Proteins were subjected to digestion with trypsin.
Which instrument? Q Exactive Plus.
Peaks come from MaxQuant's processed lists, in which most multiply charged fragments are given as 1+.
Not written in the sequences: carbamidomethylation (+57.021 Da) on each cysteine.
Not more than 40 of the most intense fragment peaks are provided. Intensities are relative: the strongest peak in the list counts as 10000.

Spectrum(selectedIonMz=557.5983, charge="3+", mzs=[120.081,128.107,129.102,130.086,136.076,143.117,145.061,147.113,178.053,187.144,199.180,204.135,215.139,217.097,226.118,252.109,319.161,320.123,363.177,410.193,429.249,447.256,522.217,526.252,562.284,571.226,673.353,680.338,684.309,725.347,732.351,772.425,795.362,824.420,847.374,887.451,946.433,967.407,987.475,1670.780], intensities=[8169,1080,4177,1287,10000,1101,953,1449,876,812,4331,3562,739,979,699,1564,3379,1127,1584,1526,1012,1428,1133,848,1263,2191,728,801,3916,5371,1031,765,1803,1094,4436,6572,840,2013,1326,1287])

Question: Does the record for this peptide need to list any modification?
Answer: Yes. Reportable: deamidation on N12.

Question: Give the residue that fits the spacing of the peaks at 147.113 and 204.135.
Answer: Measured gap 57.022 versus residue mass 57.021: a match to glycine (G).

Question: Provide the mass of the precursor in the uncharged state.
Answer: That works out to 1669.773 Da: (m/z − 1.00728) × 3.

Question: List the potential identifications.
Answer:
#1 DGFNHIYVYDKN(deam)GK [almost certain, 99%]

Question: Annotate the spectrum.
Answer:
120.081 imm F
129.102 y1-H2O
130.086 y1-NH3
136.076 imm Y
145.061 a2
147.113 y1
204.135 y2
252.109 int(NH)
319.161 y3
320.123 b3
363.177 y6++
447.256 y4
522.217 int(YDKN(deam))
562.284 y5
571.226 b5
684.309 b6
725.347 y6
824.420 y7
847.374 b7
946.433 b8
987.475 y8
1670.780 prec

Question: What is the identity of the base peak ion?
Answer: Peak m/z 136.076 -> imm Y: the immonium ion of tyrosine.

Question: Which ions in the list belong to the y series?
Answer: y1, y2, y3, y4, y5, y6, y7 and y8.